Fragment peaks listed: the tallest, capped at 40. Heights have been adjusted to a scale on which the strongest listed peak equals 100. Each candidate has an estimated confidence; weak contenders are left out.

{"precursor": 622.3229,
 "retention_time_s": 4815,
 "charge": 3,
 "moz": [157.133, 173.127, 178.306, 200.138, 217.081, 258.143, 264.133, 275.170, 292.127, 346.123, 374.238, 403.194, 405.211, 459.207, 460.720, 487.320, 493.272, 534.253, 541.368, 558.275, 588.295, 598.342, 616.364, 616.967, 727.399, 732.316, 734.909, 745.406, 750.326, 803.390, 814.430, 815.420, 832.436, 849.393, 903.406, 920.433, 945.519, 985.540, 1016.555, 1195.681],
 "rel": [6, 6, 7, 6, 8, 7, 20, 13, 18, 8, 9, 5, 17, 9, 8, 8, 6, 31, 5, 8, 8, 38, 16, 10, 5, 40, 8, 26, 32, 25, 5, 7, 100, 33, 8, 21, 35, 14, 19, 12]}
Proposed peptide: [+57.0215]-AYLESEVAISEELVQK
Confidence: 0.75
Measured neutral mass: 1863.947 Da
Ions assigned:
y7: 832.44
b6-H2O: 732.32
y8: 945.52
b7: 849.39
b6: 750.33
b4: 534.25
y6: 745.41
b8: 920.43
a2: 264.13
y9: 1016.56
b2: 292.13
b3: 405.21
y5: 616.36
y2: 275.17
y3: 374.24
int LESE: 459.21
int ESE: 346.12
int ES: 217.08
y4: 487.32
y2-NH3: 258.14
y7-H2O: 814.43
y6-H2O: 727.40

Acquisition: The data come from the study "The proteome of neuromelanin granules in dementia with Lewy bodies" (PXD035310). In terms of species, the sample is from Homo sapiens. Digest: trypsin. The peptide ions were fragmented by HCD; the mass spectrometer was Orbitrap Fusion Lumos.